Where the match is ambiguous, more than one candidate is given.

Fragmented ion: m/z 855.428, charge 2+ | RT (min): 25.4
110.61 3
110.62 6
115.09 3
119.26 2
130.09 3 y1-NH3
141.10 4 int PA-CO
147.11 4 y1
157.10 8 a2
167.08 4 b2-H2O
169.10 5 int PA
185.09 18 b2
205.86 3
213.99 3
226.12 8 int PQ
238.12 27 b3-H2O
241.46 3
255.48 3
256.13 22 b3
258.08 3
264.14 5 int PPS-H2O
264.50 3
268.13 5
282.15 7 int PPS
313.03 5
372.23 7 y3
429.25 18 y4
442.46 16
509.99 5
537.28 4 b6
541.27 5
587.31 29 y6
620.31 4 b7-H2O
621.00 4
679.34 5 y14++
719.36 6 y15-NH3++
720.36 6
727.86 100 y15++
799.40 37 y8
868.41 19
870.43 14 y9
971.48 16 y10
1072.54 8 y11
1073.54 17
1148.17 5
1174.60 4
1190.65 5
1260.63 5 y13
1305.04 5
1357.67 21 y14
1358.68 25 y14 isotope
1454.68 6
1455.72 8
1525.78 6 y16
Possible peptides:
1) SPAPPSTTTAPDASGPQK, 0.99
Modified residues: none
Chemical formula: C72H116N20O28
Explained intensity: 74%
Backbone bonds with an ion: 13 of 17
From protein: Peroxisomal biogenesis factor 19 (PEX19, P40855)
Location: 35-52
Protein's organism: Homo sapiens
Observed mass: 1708.841 Da
Residues whose order the peaks leave open: S1-P2, P11-D12, A13-S14, P16-Q17

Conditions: Sampled organism(s): Homo sapiens. The technique used to fragment the peptides was HCD.